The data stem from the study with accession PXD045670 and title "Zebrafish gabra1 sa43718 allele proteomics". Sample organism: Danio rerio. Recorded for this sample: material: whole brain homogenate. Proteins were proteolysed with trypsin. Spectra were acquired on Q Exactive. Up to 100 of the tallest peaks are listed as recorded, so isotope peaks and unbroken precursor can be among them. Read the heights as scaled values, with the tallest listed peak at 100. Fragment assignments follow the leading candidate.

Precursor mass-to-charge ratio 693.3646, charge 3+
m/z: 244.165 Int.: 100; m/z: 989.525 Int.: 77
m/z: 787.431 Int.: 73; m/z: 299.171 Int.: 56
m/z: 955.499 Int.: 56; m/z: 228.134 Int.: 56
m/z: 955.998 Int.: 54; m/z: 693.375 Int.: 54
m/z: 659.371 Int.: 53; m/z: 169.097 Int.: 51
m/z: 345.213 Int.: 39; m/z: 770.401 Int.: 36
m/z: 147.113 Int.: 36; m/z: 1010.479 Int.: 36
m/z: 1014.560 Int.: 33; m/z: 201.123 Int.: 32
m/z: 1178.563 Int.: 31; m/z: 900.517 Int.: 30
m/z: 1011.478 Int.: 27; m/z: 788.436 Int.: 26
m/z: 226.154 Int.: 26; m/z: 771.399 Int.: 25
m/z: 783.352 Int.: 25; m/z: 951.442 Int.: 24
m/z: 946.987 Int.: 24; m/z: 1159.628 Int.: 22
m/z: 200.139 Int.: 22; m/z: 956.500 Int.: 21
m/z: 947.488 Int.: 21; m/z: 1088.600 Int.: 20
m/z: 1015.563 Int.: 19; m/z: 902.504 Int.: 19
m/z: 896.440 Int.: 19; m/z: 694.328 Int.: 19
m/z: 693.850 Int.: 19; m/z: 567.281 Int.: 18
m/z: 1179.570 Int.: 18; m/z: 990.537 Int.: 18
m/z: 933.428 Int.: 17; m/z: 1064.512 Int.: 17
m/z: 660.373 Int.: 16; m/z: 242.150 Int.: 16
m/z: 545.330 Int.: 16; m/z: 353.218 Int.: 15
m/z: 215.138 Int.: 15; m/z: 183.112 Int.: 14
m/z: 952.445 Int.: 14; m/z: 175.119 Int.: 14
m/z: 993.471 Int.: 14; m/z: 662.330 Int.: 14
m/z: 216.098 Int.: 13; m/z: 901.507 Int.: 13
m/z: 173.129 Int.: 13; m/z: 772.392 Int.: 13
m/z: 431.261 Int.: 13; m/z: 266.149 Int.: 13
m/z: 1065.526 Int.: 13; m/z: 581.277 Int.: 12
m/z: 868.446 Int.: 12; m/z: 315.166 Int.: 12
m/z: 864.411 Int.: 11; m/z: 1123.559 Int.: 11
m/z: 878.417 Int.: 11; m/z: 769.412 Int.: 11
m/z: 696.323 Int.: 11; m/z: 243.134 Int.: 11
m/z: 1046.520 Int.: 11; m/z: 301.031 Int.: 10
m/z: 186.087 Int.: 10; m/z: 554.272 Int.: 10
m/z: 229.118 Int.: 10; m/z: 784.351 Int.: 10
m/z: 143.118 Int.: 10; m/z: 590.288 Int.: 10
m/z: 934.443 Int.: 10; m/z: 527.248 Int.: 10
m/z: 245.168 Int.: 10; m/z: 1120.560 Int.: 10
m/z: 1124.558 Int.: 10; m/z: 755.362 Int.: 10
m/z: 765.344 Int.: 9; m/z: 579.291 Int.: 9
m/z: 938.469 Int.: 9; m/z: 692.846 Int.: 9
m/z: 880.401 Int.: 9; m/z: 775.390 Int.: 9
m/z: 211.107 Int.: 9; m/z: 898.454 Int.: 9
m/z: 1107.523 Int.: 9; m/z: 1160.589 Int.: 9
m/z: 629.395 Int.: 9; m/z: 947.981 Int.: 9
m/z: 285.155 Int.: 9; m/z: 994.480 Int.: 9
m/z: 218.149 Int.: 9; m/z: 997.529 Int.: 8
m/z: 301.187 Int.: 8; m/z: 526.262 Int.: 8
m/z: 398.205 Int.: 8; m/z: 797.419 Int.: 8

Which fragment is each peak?
147.113 y1 +K, 244.165 y2 +P, 345.213 y3 +T, 545.330 y5 +SL, 659.371 y6 +N, 787.431 y7 +Q, 900.517 y8 +I, 1014.560 y9 +N, 955.499 y17++, 169.097 b2 +AP, 266.149 b3 +P, 864.411 b8, 951.442 b9 +S, 1178.563 b11 +LN, 226.154 y2-H2O, 769.412 y7-H2O, 770.401 y7-NH3, 997.529 y9-NH3, 898.454 y16-NH3++, 946.987 y17-NH3++, 933.428 b9-H2O, 1046.520 b10-H2O, 581.277 b11-NH3++, 173.129 internal SL-CO, 183.112 internal SL-H2O, 200.139 internal LN-CO, 201.123 internal SL, 215.138 internal LT, 228.134 internal LN, 242.150 internal IQ, 315.166 internal SLN, 696.323 internal PPKEDE, 245.168 y2 isotope, 660.373 y6 isotope, 771.399 y7-NH3 isotope, 788.436 y7 isotope, 947.488 y17-NH3++ isotope, 947.981 y17-NH3++ 2nd isotope, 952.445 b9 isotope, 955.998 y17++ isotope, 956.500 y17++ 2nd isotope, 1015.563 y9 isotope, 1179.570 b11 isotope

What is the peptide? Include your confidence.
APPPKEDESLNIQNSLTPK, probability 99%